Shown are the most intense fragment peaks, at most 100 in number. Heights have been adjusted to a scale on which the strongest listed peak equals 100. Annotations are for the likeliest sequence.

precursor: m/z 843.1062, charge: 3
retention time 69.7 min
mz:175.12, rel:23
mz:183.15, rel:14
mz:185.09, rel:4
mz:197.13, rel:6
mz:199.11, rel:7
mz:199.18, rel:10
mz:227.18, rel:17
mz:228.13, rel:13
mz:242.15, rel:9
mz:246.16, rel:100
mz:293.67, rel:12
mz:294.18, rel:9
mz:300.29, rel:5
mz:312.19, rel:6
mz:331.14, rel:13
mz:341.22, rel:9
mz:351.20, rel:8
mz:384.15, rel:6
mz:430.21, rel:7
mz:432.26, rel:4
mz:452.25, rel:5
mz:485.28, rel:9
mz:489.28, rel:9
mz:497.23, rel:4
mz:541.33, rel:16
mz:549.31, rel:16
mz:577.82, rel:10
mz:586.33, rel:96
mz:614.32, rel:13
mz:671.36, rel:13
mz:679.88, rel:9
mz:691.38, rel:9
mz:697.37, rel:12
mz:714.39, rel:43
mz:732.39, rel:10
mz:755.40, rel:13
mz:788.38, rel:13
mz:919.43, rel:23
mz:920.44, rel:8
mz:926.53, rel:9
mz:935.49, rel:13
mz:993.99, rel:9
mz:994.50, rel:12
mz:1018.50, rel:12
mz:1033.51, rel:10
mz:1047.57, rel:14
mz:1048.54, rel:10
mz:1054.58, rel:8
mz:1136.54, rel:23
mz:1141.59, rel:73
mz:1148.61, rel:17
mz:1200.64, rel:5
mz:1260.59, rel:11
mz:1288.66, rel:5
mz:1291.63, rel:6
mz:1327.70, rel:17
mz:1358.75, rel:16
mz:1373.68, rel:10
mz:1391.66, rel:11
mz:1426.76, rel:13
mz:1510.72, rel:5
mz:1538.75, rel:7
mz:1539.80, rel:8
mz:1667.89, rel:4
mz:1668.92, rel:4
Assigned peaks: y1 = 175.12, y2 = 246.16, y7 = 788.38, y8 = 919.43, y9 = 1018.50, y11 = 1260.59, y12 = 1373.68, y17++ = 993.99, b4 = 541.33, b9++ = 577.82, b11++ = 691.38, b12++ = 755.40, b19++ = 1141.59, y17++ isotope = 994.50
Rank 1: RRIDEINKELNQVMEQLGDAR - 90%
Chemical formula: C104H179N35O36S
Theoretical neutral mass: 2526.2973 Da
Precursor error: -0.2 ppm
Cleavages seen: 9 of 20
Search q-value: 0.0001
Protein: Structural maintenance of chromosomes protein 1A (Smc1a, Q9CU62)
Protein positions: 468-488
Taxon: Mus musculus
Neutral mass: 2526.297 Da

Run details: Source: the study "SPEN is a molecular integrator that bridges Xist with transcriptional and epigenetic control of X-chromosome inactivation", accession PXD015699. The sample analysed here came from Mus musculus. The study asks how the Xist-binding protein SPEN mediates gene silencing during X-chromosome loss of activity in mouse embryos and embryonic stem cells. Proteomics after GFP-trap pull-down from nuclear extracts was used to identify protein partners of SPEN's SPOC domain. Recorded for this sample: material: nuclear extract; extract: GFP-trap immunoprecipitate. The peptides result from digestion with trypsin. Peptides were fragmented with HCD and the spectra were recorded on Q Exactive HF-X.